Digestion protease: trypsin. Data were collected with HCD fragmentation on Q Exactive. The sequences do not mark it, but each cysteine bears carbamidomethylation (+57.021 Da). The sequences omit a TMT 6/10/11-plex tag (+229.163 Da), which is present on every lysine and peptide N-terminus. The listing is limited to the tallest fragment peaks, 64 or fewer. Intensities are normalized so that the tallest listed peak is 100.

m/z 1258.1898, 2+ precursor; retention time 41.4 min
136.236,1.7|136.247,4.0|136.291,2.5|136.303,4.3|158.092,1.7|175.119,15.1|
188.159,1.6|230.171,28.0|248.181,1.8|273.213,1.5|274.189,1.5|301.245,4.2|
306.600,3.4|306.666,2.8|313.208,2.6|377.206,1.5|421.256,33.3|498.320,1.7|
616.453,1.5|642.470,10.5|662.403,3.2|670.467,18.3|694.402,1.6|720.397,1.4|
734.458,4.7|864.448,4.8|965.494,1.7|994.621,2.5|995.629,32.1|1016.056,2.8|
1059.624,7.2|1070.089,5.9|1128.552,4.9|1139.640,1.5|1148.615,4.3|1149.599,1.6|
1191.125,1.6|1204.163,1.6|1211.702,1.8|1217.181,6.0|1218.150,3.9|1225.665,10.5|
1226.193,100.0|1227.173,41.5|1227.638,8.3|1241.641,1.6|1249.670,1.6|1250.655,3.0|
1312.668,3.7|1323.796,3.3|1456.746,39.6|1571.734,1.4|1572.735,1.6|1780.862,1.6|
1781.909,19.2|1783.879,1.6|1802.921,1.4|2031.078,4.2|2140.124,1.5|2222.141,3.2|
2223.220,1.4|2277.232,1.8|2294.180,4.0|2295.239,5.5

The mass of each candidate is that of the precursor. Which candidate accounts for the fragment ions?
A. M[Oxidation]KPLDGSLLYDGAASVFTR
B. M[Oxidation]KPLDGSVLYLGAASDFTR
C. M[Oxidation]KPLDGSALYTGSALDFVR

M[Oxidation]KPLDGSALYTGSALDFVR, candidate C.

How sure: 0.99
Fragment ions: y1 (175.119), y2 (274.189), y3 (421.256), y6 (720.397), y8 (864.448), y9 (965.494), y10 (1128.552), y11 (1241.641), y12 (1312.668), y14 (1456.746), y17 (1781.909), y18++ (1070.089), b1 (377.206), b2 (734.458), b5 (1059.624), b9++ (694.402), y1-NH3 (158.092), b2-CH4SO (670.467), b5-CH4SO (995.629), b9-CH4SO (1323.796), b18-CH4SO (2277.232), precursor-NH3++ (1249.670), tag ion (230.171)